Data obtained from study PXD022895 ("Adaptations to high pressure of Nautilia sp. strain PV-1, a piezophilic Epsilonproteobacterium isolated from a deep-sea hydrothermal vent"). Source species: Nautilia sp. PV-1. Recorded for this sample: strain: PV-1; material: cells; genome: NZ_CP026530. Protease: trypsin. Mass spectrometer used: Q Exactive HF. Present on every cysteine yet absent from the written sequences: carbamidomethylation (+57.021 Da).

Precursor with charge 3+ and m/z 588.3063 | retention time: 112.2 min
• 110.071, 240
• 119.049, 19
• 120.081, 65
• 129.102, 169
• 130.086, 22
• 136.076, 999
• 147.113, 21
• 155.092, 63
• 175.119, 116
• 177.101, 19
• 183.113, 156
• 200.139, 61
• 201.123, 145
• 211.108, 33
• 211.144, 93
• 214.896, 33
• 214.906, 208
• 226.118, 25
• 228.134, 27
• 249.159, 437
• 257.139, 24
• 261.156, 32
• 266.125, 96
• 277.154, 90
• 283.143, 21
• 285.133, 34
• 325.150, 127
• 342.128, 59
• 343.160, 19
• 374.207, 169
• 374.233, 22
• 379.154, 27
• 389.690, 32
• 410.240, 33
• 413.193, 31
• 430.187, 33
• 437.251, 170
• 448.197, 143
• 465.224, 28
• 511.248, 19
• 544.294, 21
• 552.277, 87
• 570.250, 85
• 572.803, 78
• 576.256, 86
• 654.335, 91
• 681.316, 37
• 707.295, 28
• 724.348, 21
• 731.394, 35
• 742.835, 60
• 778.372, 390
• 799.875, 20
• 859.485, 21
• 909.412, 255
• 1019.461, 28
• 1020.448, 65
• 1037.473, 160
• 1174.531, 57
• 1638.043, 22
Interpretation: EVNLYGPMKLEDINK
Confidence: 99%
Next best: n/a
Modified residues: none; Theoretical neutral mass: 1761.8971 Da; Cleavages seen: 8 of 14; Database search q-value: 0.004; Protein match: 3-dehydroquinate dehydratase (aroQ, B9L5V9); Residues: 18-32
Peak identities: y1 147.113 | y2 261.156 | y6 731.394 | y7 859.485 | y9²⁺ 544.294 | y10²⁺ 572.803 | y11²⁺ 654.335 | b3 343.160 | y1-H2O 129.102 | y1-NH3 130.086 | b2-H2O 211.108 | b3-H2O 325.150 | a2 201.123 | immonium Y 136.076